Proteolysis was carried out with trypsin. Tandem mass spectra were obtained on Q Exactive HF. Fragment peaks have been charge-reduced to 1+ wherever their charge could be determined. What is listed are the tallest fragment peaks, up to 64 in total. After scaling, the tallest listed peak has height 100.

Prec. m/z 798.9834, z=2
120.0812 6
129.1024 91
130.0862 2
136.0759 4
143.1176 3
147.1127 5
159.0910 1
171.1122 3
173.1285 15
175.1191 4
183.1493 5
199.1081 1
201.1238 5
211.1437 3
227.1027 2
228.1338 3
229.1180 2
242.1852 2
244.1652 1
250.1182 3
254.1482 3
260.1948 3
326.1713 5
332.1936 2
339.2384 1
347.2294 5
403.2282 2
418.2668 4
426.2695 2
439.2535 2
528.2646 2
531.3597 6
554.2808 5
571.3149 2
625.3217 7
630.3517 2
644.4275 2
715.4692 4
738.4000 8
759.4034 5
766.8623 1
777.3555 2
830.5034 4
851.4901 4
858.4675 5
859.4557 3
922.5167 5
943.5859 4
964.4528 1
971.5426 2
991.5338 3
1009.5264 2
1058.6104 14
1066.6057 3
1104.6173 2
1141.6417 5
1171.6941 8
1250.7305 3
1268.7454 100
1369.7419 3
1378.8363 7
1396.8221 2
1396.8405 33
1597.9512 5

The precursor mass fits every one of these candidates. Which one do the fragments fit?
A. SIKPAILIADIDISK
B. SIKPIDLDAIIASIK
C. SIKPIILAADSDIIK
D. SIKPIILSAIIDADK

B, sequence SIKPIDLDAIIASIK.

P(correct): 99%
Peaks accounted for: 129.1024 -> y(1)-H2O, 130.0862 -> y(1)-NH3, 147.1127 -> y(1), 173.1285 -> a(2), 183.1493 -> int. PI-CO, 201.1238 -> b(2), 211.1437 -> int. PI, 229.1180 -> int. ID, 242.1852 -> y(2)-H2O, 260.1948 -> y(2), 326.1713 -> int. PID, 339.2384 -> int. IKP, 347.2294 -> y(3), 418.2668 -> y(4), 426.2695 -> b(4), 439.2535 -> int. PIDL, 554.2808 -> int. PIDLD, 625.3217 -> int. PIDLDA, 644.4275 -> y(6), 715.4692 -> y(7), 830.5034 -> y(8), 943.5859 -> y(9), 1058.6104 -> y(10), 1066.6057 -> b(10), 1171.6941 -> y(11), 1250.7305 -> b(12), 1268.7454 -> y(12), 1378.8363 -> y(13)-H2O, 1396.8405 -> y(13)